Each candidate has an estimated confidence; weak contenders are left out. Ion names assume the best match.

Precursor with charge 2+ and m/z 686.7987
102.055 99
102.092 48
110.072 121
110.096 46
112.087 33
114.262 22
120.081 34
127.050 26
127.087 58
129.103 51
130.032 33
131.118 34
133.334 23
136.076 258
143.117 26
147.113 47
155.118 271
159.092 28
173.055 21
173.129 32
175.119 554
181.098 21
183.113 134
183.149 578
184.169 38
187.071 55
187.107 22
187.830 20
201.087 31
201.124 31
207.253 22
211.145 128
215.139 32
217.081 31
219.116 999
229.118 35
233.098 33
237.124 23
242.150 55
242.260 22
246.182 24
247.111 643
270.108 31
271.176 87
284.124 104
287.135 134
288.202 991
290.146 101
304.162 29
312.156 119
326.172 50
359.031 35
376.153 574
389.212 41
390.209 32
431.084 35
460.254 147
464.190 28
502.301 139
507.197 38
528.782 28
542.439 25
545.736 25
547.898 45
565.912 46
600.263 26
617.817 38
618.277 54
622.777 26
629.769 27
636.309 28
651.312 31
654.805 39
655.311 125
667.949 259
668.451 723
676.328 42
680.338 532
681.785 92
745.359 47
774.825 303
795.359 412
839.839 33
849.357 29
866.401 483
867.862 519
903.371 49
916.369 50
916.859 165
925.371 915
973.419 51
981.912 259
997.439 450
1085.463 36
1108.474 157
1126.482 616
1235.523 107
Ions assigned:
175.119 → y1 +R
290.146 → y2 +D
389.212 → y3 +V
460.254 → y4 +A
680.338 → y6 +GY
795.359 → y7 +D
866.401 → y8 +A
997.439 → y9 +M
1126.482 → y10 +E
247.111 → b2 +M[+15.9949]V
376.153 → b3 +E
507.197 → b4 +M
1108.474 → y10-H2O
183.113 → b2-CH4SO
312.156 → b3-CH4SO
219.116 → a2
173.055 → int. DG
187.071 → int. AD
201.124 → int. VE-CO
229.118 → int. VE
102.055 → imm(E)
112.087 → imm(R-NH3)
136.076 → imm(Y)
Proposed sequence: M[+15.9949]VEMADGYAVDR
Probability correct: 0.99
Molecular formula: C56H89N15O21S2
Calculated mass: 1371.5799 Da
Precursor mass error: +2.2 ppm
Matched intensity: 45%
Bond coverage: 9 of 11
Stretches of unproven order: M1-V2, G7-Y8

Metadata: Species: Homo sapiens. Proteomes of microdissected cells from formalin-fixed paraffin-embedded human colorectal normal mucosa, adenoma and cancer were compared. The design supports comparison of disease groups across patients, with several runs per patient sample. The sample: material: colorectal tissue, microdissected cells (FFPE); clinical group: adenoma. Precursor fragmentation: HCD.